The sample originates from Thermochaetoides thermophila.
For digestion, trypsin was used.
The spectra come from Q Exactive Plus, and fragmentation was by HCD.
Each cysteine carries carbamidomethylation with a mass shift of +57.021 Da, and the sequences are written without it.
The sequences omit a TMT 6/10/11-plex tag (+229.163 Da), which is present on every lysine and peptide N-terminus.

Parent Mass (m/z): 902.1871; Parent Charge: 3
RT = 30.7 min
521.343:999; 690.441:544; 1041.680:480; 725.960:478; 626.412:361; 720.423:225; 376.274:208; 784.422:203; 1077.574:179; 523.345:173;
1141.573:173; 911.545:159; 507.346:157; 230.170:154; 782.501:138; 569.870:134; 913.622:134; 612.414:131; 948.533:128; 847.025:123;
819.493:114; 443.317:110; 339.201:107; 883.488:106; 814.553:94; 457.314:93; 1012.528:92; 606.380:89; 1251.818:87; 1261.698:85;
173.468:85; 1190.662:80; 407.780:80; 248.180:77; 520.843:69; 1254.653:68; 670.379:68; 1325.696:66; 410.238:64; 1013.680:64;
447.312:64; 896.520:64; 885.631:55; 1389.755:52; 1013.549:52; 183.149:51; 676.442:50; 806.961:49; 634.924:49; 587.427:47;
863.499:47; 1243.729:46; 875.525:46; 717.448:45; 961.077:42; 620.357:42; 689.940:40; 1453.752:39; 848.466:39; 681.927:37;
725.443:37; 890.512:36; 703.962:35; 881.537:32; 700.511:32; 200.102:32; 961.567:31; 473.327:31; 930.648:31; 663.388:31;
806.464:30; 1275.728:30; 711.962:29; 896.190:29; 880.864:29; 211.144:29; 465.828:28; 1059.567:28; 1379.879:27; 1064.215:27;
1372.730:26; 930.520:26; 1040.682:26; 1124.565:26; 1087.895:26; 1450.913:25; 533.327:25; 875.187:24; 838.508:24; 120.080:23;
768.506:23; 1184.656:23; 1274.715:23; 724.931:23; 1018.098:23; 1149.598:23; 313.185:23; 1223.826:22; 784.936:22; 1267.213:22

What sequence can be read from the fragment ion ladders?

A precursor at m/z 902.1871 with charge 3+ means a neutral mass of 2703.539 Da.

Stepping through the y ions from the C-terminus, beginning from water plus a proton (19.018):
y1 376.274: +357.256 = K(+229.16)
y2 523.345: +147.071 = F
y3 670.379: +147.034 = M(+15.99)
y4 784.422: +114.043 = N
y5 883.488: +99.066 = V
y6 1012.528: +129.040 = E
y7 1141.573: +129.045 = E
y8 1254.653: +113.080 = L/I
y9 1325.696: +71.043 = A
y10 1453.752: +128.056 = Q
The whole peptide (MH+) lies 1250.79 above the last y ion, matching unidentified residues

b series (read from the N-terminus; start 1.007, a proton):
b1 587.427: +586.420 = K(+229.16) with the terminal +229.16
b2 700.511: +113.084 = L/I
b3 814.553: +114.042 = N
b4 913.622: +99.069 = V
b5 1041.680: +128.058 = Q
b7 1251.818: +210.138 = a gap that may be L/I + P (this step gives no order)
b8 1379.879: +128.061 = Q
b9 1450.913: +71.034 = A

So far the sequence reads KLNVQ[210.138]QALEEVNM[Oxidation]FK, with masses in place of the unread parts. Read L as L or I.

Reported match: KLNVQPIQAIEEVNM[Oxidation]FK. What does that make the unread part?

PI weighs 210.137, for the gap of 210.138.
Total: 2703.560 Da calculated, 2703.539 Da from the precursor.

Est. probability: 0.90
Annotation: 120.080 imm. F | 183.149 internal PI-CO | 200.102 internal QA | 211.144 internal PI | 230.170 cleaved tag | 313.185 internal IQA | 339.201 internal QPI | 376.274 y1 | 407.780 b3^2+ | 410.238 internal PIQA | 457.314 b4^2+ | 521.343 b5^2+ | 523.345 y2 | 569.870 b6^2+ | 587.427 b1 | 606.380 y3-CH4SO | 626.412 b7^2+ | 670.379 y3 | 681.927 b8-NH3^2+ | 690.441 b8^2+ | 700.511 b2 | 717.448 b9-NH3^2+ | 720.423 y4-CH4SO | 725.960 b9^2+ | 782.501 b10^2+ | 784.422 y4 | 814.553 b3 | 819.493 y5-CH4SO | 838.508 b11-NH3^2+ | 847.025 b11^2+ | 880.864 p-CH4SO^3+ | 883.488 y5 | 885.631 a4 | 896.190 p-H2O^3+ | 896.520 p-NH3^3+ | 911.545 b12^2+ | 913.622 b4 | 948.533 y6-CH4SO | 961.077 b13^2+ | 1012.528 y6 | 1013.680 a5 | 1018.098 b14^2+ | 1041.680 b5 | 1059.567 y16^2+ | 1077.574 y7-CH4SO | 1141.573 y7 | 1190.662 y8-CH4SO | 1223.826 a7 | 1251.818 b7 | 1254.653 y8 | 1261.698 y9-CH4SO | 1325.696 y9 | 1379.879 b8 | 1389.755 y10-CH4SO | 1450.913 b9 | 1453.752 y10